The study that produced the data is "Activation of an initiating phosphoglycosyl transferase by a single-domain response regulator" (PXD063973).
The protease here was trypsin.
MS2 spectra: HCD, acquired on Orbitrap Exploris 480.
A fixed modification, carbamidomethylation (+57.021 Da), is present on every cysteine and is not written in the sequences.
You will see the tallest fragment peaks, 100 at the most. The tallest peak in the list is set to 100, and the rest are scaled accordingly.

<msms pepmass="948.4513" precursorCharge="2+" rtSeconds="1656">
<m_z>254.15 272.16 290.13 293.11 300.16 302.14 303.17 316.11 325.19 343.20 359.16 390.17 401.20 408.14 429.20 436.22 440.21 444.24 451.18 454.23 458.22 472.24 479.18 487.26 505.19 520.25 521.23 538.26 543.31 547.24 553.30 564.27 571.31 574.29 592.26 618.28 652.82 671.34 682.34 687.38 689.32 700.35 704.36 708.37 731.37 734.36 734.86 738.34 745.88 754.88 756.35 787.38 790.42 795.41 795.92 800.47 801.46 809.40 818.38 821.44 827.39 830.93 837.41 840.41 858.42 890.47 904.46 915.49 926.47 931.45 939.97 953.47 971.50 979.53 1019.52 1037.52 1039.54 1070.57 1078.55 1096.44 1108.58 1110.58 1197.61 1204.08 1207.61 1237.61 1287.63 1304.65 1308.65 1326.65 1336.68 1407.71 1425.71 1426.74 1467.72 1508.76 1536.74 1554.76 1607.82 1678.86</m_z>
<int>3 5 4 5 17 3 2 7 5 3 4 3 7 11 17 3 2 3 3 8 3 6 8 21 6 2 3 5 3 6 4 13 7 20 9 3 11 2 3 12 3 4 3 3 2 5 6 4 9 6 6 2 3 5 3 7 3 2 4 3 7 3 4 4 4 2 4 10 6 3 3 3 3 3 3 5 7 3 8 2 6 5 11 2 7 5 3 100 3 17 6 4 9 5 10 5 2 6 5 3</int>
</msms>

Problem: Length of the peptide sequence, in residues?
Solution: 16 amino acid residues.

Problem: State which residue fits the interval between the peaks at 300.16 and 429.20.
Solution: The gap equals 129.04 and corresponds to glutamate (E), which has a residue mass of 129.04.

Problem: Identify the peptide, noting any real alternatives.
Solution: LADEYPEYDILSPQSR
P(correct): 99%

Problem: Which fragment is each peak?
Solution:
487.26,y4
574.29,y5 +S
687.38,y6 +L
800.47,y7 +I
915.49,y8 +D
1078.55,y9 +Y
1207.61,y10 +E
1304.65,y11 +P
652.82,y11 2+
1467.72,y12 +Y
734.36,y12 2+
300.16,b3 +LAD
429.20,b4 +E
592.26,b5 +Y
689.32,b6 +P
1096.44,b9 +EYD
1287.63,y11-NH3
272.16,a3
401.20,a4
564.27,a5
293.11,int. EY
316.11,int. ADE
390.17,int. EYP
408.14,int. DEY
479.18,int. ADEY
505.19,int. DEYP
521.23,int. EYDI
618.28,int. PEYDI
731.37,int. PEYDIL
734.86,y12 2+ isotope